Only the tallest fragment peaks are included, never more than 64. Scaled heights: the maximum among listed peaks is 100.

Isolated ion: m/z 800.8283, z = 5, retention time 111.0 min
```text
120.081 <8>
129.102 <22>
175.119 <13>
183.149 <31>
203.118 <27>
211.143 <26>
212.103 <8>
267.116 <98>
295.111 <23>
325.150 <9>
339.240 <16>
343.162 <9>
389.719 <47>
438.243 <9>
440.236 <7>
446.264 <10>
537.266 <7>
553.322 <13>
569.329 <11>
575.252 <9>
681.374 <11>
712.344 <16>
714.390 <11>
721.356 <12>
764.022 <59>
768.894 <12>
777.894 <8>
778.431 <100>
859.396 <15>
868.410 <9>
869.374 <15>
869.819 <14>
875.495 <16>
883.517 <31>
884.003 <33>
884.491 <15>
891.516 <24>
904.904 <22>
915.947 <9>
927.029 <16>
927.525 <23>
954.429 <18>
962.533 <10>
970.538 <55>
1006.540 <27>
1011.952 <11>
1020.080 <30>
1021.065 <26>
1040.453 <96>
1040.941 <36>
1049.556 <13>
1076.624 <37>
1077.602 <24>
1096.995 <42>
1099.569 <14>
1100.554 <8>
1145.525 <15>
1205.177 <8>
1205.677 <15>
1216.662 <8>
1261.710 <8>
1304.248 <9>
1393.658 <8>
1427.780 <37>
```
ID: M[Oxidation]FPM[Oxidation]DSKPSLLNPTGSILVSSPLKPNPLDLPQLQHR
Probability: 99%
Runners-up: none close
PTMs: oxidation on M1 and oxidation on M4
Elemental formula: C178H291N47O53S2
Theoretical neutral mass: 3999.0962 Da
Matched intensity: 58%
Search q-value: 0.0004
Observed mass: 3999.105 Da
Order not shown by the fragments: M1-F2, P3-N12, P13-T14, G15-S16, P22-K24, P25-N26, P27-L28, Q34-H35
Matched peaks:
```text
120.081 <8> = F immonium
129.102 <22> = n/a
175.119 <13> = y1+
183.149 <31> = int PL-CO
203.118 <27> = n/a
211.143 <26> = int PL
212.103 <8> = int NP
267.116 <98> = a2+
295.111 <23> = b2+
325.150 <9> = n/a
339.240 <16> = int PLK
343.162 <9> = int PTGS
389.719 <47> = y6++
438.243 <9> = n/a
440.236 <7> = y3+
446.264 <10> = y7++
537.266 <7> = int PNPLD
553.322 <13> = y4+
569.329 <11> = int PTGSIL
575.252 <9> = b10-NH3++
681.374 <11> = y5+
712.344 <16> = n/a
714.390 <11> = y12++
721.356 <12> = n/a
764.022 <59> = n/a
768.894 <12> = n/a
777.894 <8> = n/a
778.431 <100> = y6+
859.396 <15> = b16-H2O++
868.410 <9> = b16++
869.374 <15> = n/a
869.819 <14> = y24+++
875.495 <16> = n/a
883.517 <31> = y15++
884.003 <33> = n/a
884.491 <15> = n/a
891.516 <24> = y7+
904.904 <22> = n/a
915.947 <9> = b17-H2O++
927.029 <16> = y16++
927.525 <23> = y16++ iso1
954.429 <18> = n/a
962.533 <10> = n/a
970.538 <55> = y17++
1006.540 <27> = y8+
1011.952 <11> = n/a
1020.080 <30> = y18++
1021.065 <26> = n/a
1040.453 <96> = n/a
1040.941 <36> = n/a
1049.556 <13> = n/a
1076.624 <37> = y19++
1077.602 <24> = n/a
1096.995 <42> = n/a
1099.569 <14> = n/a
1100.554 <8> = n/a
1145.525 <15> = n/a
1205.177 <8> = y22++
1205.677 <15> = y22++ iso1
1216.662 <8> = y10+
1261.710 <8> = n/a
1304.248 <9> = y24++
1393.658 <8> = b12+
1427.780 <37> = y12+
```

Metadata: Peptides were produced with trypsin as the protease. Fragmentation = HCD.